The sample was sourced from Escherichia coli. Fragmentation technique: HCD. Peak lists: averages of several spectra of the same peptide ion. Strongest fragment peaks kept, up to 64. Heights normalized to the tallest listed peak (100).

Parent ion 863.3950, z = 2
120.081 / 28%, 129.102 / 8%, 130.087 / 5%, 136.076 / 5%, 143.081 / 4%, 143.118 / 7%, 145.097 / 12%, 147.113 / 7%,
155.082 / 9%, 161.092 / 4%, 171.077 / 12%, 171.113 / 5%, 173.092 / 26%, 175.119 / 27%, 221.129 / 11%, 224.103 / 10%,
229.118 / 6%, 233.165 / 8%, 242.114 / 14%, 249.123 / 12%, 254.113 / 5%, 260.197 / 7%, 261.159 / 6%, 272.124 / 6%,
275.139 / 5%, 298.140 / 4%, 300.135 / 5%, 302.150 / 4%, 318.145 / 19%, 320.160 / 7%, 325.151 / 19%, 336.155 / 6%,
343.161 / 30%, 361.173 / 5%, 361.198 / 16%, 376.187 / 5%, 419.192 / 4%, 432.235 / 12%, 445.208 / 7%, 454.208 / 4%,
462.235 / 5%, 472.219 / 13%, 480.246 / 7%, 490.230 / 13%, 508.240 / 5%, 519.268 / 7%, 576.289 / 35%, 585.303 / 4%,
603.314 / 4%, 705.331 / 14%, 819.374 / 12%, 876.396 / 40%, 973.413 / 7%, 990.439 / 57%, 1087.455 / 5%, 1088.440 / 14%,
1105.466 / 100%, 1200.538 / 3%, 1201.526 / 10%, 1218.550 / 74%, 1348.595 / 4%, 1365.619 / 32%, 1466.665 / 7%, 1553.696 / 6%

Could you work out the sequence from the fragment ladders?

Precursor (2+) at m/z 863.3950: neutral mass 1724.775 Da.

y fragments, read from the C-terminus, starting with one water and one proton (19.018):
y1 175.119: +156.101 = R
y2 361.198: +186.079 = W
y3 432.235: +71.037 = A
y4 519.268: +87.033 = S
y5 576.289: +57.021 = G
y6 705.331: +129.042 = E
y7 819.374: +114.043 = N
y8 876.396: +57.022 = G
y9 990.439: +114.043 = N
y10 1105.466: +115.027 = D
y11 1218.550: +113.084 = L/I
y13 1466.665: +248.115 = a gap that could be F + T
y14 1553.696: +87.031 = S
Gap from the last y ion to MH+: 172.09 = a gap that could be A + T

b ions, from the N-terminus, starting at a proton (1.007):
b2 173.092: +172.085 = a gap that could be A + T
b4 361.173: +188.081 = a gap that could be G + M, or S + T
b5 508.240: +147.067 = F

Joining the ladders at b 361.173 and y 1466.665: 101.05 = T

So far the sequence reads [172.085 Da]STFLDNGNEGSAWR, with masses in place of the unread parts. Leu and Ile weigh the same, so both are written L.

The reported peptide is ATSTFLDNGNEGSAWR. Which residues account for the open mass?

- AT: calculated 172.085, observed 172.085
Its calculated mass is 1724.775 Da, and the precursor gives 1724.775.

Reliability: high
What each peak is: Imm-F = 120.081, a2 = 145.097, b2-18 = 155.082, b2 = 173.092, y1 = 175.119, internal TF-28 = 221.129, internal LD = 229.118, internal FL-28 = 233.165, b3-18 = 242.114, internal TF = 249.123, internal FL = 261.159, internal STF-18 = 318.145, internal STF = 336.155, b4-18 = 343.161, b4 = 361.173, y2 = 361.198, internal FLD = 376.187, y3 = 432.235, a5 = 480.246, b5-18 = 490.230, b5 = 508.240, y4 = 519.268, y5 = 576.289, b6-18 = 603.314, y6 = 705.331, y7 = 819.374, y8 = 876.396, y9-17 = 973.413, y9 = 990.439, y10-18 = 1087.455, y10-17 = 1088.440, y10 = 1105.466, y11-18 = 1200.538, y11-17 = 1201.526, y11 = 1218.550, y13 = 1466.665, y14 = 1553.696